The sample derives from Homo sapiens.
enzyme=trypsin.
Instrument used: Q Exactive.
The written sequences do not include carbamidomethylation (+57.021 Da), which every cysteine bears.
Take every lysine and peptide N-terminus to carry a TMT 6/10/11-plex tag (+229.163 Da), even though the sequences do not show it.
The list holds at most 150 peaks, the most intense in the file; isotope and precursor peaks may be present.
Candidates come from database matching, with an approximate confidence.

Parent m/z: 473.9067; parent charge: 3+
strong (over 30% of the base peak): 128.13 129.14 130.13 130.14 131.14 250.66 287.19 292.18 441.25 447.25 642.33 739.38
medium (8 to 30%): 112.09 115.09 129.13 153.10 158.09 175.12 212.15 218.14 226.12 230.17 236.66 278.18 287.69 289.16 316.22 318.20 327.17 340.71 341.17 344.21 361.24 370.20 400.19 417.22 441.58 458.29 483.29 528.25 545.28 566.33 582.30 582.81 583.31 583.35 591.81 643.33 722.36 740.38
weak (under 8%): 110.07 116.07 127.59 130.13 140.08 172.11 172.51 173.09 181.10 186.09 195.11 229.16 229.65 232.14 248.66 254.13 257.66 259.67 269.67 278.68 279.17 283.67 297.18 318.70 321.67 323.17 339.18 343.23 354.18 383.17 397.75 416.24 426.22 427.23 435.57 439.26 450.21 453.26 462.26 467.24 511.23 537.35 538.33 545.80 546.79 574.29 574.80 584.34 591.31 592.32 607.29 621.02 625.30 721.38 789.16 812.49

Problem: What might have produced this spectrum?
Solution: GGRT(ph)PPQQGGR
How sure: 0.99
Other candidates: -

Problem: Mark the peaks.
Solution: 112.09 imm. R-NH3, 128.13 reporter, 129.13 reporter, 129.14 reporter, 130.13 reporter, 130.13 reporter, 130.14 reporter, 131.14 reporter, 158.09 y1-NH3, 175.12 y1, 186.09 QG internal, 195.11 PP internal, 226.12 PQ internal, 230.17 tag ion, 232.14 y2, 250.66 b3²⁺, 289.16 y3, 292.18 b4-H3PO4²⁺, 316.22 a2, 321.67 y6²⁺, 323.17 PPQ internal, 340.71 b5-H3PO4²⁺, 341.17 b4²⁺, 344.21 b2, 354.18 PQQ internal, 370.20 y7²⁺, 400.19 y4-NH3, 417.22 y4, 441.25 parent-H3PO4³⁺, 441.58 parent-H3PO4³⁺ 13C, 453.26 b7-H3PO4²⁺, 483.29 b3-NH3, 528.25 y5-NH3, 545.28 y5, 545.80 b9-H3PO4²⁺, 583.35 b4-H3PO4, 625.30 y6-NH3, 642.33 y6, 643.33 y6 13C, 722.36 y7-NH3, 739.38 y7, 740.38 y7 13C